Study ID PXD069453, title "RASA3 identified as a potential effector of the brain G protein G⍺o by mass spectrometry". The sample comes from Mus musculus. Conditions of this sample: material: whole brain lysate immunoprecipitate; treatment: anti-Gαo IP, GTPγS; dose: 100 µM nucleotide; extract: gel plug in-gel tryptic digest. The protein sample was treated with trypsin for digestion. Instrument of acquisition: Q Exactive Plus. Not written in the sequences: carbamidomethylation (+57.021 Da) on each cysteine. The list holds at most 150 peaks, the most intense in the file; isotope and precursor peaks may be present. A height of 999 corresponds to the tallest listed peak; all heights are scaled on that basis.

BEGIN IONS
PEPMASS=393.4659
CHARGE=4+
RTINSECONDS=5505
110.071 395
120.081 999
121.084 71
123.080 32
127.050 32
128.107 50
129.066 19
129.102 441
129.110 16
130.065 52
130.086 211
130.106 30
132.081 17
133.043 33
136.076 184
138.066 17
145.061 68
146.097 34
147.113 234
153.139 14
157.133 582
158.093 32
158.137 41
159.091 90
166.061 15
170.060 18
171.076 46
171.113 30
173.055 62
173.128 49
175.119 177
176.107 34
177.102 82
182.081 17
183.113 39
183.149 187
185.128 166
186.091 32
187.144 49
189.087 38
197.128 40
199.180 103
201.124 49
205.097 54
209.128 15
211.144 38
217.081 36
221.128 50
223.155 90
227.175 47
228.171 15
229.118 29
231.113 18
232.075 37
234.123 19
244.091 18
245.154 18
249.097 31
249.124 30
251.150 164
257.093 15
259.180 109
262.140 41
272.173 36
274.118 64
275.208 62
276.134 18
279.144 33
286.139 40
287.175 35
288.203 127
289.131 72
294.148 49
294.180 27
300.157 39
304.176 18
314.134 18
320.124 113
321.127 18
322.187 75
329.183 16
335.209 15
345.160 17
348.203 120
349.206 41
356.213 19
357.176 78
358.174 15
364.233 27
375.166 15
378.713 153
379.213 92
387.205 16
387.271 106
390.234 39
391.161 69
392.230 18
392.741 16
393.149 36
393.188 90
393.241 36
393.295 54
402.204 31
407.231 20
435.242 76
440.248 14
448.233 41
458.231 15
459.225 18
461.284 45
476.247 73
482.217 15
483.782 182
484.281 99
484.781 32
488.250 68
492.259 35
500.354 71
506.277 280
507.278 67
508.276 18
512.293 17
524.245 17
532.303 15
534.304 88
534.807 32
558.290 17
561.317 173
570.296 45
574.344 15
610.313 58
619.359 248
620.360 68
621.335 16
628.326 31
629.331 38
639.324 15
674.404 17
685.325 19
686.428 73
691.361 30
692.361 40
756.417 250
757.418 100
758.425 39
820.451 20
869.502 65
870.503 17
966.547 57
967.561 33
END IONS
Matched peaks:
147.113 → y1 +K
275.208 → y2 +K
435.242 → y3 +C
506.277 → y4 +A
619.359 → y5 +I
756.417 → y6 +H
378.713 → y6^2
869.502 → y7 +L
966.547 → y8 +P
483.782 → y8^2
534.304 → y9^2 +T
185.128 → b2 +AL
300.157 → b3 +N(deam)
357.176 → b4 +G
129.102 → y1-H2O
130.086 → y1-NH3
685.325 → b7-NH3
157.133 → a2
329.183 → a4
145.061 → int N(deam)G-CO
173.055 → int N(deam)G
177.102 → int GF-CO
183.149 → int PL-CO
201.124 → int LN(deam)-CO
205.097 → int GF
211.144 → int PL
221.128 → int FT-CO
223.155 → int LH-CO
229.118 → int LN(deam)
231.113 → int FT-H2O
232.075 → int AC
249.124 → int FT
251.150 → int LH
286.139 → int LN(deam)G
289.131 → int CK
320.124 → int N(deam)GF
322.187 → int HIA
345.160 → int IAC
348.203 → int PLH
364.233 → int LHI
461.284 → int PLHI
482.217 → int HIAC
110.071 → Imm-H
120.081 → Imm-F
133.043 → Imm-C(cam)
121.084 → Imm-F iso1
158.137 → a2 iso1
321.127 → int N(deam)GF iso1
349.206 → int PLH iso1
379.213 → y6^2 iso1
484.281 → y8^2 iso1
484.781 → y8^2 iso2
507.278 → y4 iso1
534.807 → y9^2 iso1
620.360 → y5 iso1
757.418 → y6 iso1
758.425 → y6 iso2
870.503 → y7 iso1
Interpretation: ALN(deam)GFTPLHIACKK (0.98)
Molecular formula: C71H115N19O19S | Theoretical neutral mass: 1569.8337 Da | Matched intensity: 65% | Residues whose order the peaks leave open: A1-L2